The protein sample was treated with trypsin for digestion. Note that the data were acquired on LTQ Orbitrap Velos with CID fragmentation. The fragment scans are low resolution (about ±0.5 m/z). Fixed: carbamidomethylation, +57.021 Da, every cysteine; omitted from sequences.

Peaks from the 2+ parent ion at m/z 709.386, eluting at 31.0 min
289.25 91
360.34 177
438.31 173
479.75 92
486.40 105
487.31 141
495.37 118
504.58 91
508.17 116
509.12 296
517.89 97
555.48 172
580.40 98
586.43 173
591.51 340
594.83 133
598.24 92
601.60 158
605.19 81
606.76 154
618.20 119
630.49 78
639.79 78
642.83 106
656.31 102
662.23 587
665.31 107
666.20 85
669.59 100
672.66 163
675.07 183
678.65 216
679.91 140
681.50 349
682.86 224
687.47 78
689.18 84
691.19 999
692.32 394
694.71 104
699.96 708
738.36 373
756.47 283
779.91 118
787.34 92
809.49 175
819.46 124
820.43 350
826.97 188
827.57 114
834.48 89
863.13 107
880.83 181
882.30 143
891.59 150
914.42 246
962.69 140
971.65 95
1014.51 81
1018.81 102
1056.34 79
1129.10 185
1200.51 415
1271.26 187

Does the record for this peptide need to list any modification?
No.

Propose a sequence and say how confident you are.
SLALAAASAASSGAAAK
Reliability: confident, 99%

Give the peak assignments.
289.25 -> y3; 360.34 -> y4; 438.31 -> b5-H2O; 509.12 -> b6-H2O; 580.40 -> b7-H2O; 591.51 -> y7; 598.24 -> b7; 662.23 -> y8; 699.96 -> precursor-H2O^2; 738.36 -> b9-H2O; 756.47 -> b9; 809.49 -> b10-H2O; 820.43 -> y10; 827.57 -> b10; 891.59 -> y11; 914.42 -> b11; 1200.51 -> b15

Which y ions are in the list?
y3, y4, y7, y8, y10 and y11.

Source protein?
Neutral protease 2 (HYQ45_000430, A0A8I3AXN8), residues 198 to 214; it is shared, with other genes numbering 4.

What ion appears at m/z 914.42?
Peak m/z 914.42 -> b11: the first 11 residues (SLALAAASAAS), charge 1+.